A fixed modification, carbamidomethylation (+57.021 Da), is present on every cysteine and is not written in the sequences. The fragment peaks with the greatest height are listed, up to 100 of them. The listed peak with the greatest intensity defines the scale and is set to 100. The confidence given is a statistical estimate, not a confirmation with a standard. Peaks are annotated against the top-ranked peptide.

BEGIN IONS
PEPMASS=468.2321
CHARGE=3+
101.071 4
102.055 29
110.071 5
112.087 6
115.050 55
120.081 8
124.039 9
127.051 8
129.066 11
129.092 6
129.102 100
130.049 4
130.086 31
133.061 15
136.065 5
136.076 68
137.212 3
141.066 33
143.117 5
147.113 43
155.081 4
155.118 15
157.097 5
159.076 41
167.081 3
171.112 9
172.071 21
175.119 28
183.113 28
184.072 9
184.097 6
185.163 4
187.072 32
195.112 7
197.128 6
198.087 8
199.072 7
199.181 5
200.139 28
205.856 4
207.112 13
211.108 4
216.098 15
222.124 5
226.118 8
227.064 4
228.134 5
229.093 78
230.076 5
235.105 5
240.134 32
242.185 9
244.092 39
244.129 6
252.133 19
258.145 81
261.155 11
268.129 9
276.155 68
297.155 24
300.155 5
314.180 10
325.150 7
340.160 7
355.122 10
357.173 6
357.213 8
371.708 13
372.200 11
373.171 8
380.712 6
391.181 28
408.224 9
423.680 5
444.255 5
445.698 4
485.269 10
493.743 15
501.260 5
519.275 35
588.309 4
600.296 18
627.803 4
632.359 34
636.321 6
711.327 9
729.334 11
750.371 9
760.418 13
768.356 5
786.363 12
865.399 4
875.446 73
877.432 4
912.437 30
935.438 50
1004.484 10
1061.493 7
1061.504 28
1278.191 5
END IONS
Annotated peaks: y1 +K at 147.113 | y2 +E at 276.155 | y3 +D at 391.181 | y4 +K at 519.275 | y5 +I at 632.359 | y6 +Q at 760.418 | y6²⁺ at 380.712 | y7 +N(+0.98) at 875.446 | y8 +E at 1004.484 | y9 +G at 1061.504 | b2 +GG at 115.050 | b3 +N at 229.093 | y1-H2O at 129.102 | y1-NH3 at 130.086 | y2-H2O at 258.145 | y3-H2O at 373.171 | y6-H2O²⁺ at 371.708 | y6-NH3²⁺ at 372.200 | y8-H2O²⁺ at 493.743 | b4-NH3 at 325.150 | internal-LGE at 300.155 | internal-N(+0.98)QI at 357.173 | internal-IKD at 357.213 | internal-N(+0.98)QIK at 485.269 | imm(Q) at 101.071 | imm(E) at 102.055
Likeliest peptide: GGNLGEN(+0.98)QIKDEK
Probability: 99%
Modified residues: deamidation on N7
Theoretical neutral mass: 1401.6736 Da
Matched intensity: 47%
Bond coverage: 11 of 12
Protein: Non-muscle caldesmon (Cald1, Q62736)
Residues: 193-205
Organism: Rattus norvegicus
Residues whose order the peaks leave open: none

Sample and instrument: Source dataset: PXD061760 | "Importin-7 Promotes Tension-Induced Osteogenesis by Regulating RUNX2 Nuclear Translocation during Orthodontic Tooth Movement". Sampled organism(s): Rattus norvegicus. The protease here was trypsin. Source instrument: Q Exactive. These are deconvoluted peaks, so an ion of higher charge, the precursor included, can appear at its 1+ m/z.